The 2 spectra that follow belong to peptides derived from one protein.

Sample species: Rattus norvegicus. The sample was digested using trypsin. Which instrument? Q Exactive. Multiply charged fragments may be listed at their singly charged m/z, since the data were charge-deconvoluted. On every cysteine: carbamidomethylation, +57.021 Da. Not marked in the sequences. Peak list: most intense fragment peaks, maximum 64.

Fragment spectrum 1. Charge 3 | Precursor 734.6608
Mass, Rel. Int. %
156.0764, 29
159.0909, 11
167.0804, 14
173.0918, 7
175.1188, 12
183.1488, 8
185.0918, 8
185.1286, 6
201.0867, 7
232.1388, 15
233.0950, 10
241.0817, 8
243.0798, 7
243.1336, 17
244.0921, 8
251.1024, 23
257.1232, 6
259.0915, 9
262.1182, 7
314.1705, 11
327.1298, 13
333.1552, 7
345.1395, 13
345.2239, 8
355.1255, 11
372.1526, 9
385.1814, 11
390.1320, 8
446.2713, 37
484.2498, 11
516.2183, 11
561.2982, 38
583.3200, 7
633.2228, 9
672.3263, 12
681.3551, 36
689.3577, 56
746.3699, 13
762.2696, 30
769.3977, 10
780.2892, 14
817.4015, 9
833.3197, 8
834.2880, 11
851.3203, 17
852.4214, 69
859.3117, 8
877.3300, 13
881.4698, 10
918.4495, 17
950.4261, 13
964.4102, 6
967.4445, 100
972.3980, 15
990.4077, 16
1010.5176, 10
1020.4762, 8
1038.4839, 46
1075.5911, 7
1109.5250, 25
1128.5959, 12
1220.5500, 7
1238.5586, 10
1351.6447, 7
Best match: EMEENFALEAAN(deam)YQDTIGR
ID confidence: 0.99
Fragment annotation: int(EA-CO) at 173.09, y1 at 175.12, int(AL) at 185.13, int(EA) at 201.09, y2 at 232.14, a2 at 233.10, int(EE-H2O) at 241.08, b2-H2O at 243.08, int(LE) at 243.13, int(EN) at 244.09, int(EE) at 259.09, int(NF) at 262.12, int(ALE) at 314.17, int(QDT-H2O) at 327.13, int(NFA) at 333.16, int(QDT) at 345.14, y3 at 345.22, b3 at 390.13, y4 at 446.27, y5 at 561.30, b5 at 633.22, y6-NH3 at 672.33, y6 at 689.36, b6-H2O at 762.27, b6 at 780.29, b7-H2O at 833.32, b7-NH3 at 834.29, b7 at 851.32, y7 at 852.42, y8-NH3 at 950.43, b8 at 964.41, y8 at 967.44, y9-H2O at 1020.48, y9 at 1038.48, y10 at 1109.53, y11-H2O at 1220.55, y11 at 1238.56, y12 at 1351.64

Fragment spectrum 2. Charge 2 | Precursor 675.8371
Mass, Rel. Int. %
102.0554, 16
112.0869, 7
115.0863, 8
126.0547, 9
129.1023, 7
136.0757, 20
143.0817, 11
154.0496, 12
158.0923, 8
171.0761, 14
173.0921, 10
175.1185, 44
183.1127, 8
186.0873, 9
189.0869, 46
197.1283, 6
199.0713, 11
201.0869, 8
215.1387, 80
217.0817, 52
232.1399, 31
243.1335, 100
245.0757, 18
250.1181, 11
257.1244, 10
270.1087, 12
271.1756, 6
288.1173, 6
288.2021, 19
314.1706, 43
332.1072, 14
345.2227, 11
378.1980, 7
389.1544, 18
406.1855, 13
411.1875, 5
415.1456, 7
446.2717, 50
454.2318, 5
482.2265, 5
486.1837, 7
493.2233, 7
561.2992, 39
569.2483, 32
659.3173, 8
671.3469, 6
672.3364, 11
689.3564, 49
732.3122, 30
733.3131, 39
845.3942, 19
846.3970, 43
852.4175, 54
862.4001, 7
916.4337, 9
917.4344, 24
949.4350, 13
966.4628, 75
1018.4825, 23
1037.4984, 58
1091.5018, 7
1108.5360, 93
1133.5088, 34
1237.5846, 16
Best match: LEAANYQDTIGR
ID confidence: 0.99
Fragment annotation: Imm-E at 102.06, Imm-R-NH3 at 112.09, int(AA-CO) at 115.09, Imm-Y at 136.08, int(AA) at 143.08, y1-NH3 at 158.09, int(EA-CO) at 173.09, y1 at 175.12, int(AN) at 186.09, int(DT-CO) at 189.09, int(DT-H2O) at 199.07, int(EA) at 201.09, a2 at 215.14, int(DT) at 217.08, y2 at 232.14, b2 at 243.13, int(AAN) at 257.12, b3 at 314.17, y3 at 345.22, y4 at 446.27, b5-NH3 at 482.23, y5 at 561.30, y6-H2O at 671.35, y6-NH3 at 672.34, y6 at 689.36, y7 at 852.42, y8-NH3 at 949.44, y8 at 966.46, y9 at 1037.50, y10-NH3 at 1091.50, y10 at 1108.54, y11 at 1237.58

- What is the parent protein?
  Vimentin (Vim, P31000).

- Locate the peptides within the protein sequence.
  EMEENFALEAANYQDTIGR (346-364), LEAANYQDTIGR (353-364).

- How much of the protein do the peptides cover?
  They cover 4% of the protein, 19 of its 466 residues.